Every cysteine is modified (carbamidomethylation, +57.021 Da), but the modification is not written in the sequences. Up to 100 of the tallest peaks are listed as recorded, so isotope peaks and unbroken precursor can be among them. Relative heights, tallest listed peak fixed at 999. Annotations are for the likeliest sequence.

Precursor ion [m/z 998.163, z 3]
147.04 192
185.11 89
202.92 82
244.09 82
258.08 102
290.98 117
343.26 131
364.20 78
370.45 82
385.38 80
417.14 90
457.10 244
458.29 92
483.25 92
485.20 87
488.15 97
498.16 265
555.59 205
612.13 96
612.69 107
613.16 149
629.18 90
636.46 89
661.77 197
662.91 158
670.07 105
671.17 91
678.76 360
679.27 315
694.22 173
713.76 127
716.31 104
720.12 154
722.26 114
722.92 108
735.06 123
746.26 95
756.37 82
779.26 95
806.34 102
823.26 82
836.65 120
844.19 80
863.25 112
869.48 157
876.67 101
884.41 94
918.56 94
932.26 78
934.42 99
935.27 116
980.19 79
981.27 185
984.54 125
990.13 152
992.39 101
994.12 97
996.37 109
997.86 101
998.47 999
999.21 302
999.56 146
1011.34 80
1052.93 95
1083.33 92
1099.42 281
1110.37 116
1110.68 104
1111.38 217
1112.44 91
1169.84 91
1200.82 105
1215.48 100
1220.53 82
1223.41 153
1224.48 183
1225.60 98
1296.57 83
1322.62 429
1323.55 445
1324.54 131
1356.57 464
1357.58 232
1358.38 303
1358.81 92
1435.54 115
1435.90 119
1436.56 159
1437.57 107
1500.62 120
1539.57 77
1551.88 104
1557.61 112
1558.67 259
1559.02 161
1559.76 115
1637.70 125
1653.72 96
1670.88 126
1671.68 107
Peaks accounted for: [(343.26, "y3"), (457.10, "y4"), (458.29, "y4 M+1"), (498.16, "b8(2+)"), (555.59, "b9(2+)"), (612.13, "b10(2+)"), (661.77, "b11(2+)"), (678.76, "y12(2+)"), (694.22, "b5"), (722.26, "y13(2+)"), (756.37, "y7"), (779.26, "y15(2+)"), (869.48, "y8"), (984.54, "y9"), (992.39, "parent-H2O(3+)"), (1099.42, "y10"), (1110.37, "b9"), (1223.41, "b10"), (1322.62, "b11"), (1323.55, "b11 M+1"), (1356.57, "y12"), (1357.58, "y12 M+1"), (1435.54, "b12"), (1500.62, "y14"), (1557.61, "y15"), (1653.72, "y16-NH3")]
Suggested sequence: HIQEWGPFDLVIGGSPCN(+0.98)DLSIVNPAR
Estimated confidence: probable
Modified residues: deamidation on N18
Chemical formula: C133H202N36O41S
Monoisotopic mass: 2991.4549 Da
Bonds covered: 15 of 26
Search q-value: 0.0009
Protein: DNA (cytosine-5)-methyltransferase 3A (Dnmt3a, O88508)
Location: 690-716
Taxon: Mus musculus

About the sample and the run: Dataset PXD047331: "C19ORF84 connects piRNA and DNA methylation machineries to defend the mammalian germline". Sample: Mus musculus. Proteins were cut into peptides with trypsin. Acquired on Orbitrap Fusion Lumos with HCD. MS2 resolution: low (0.5 m/z tolerance).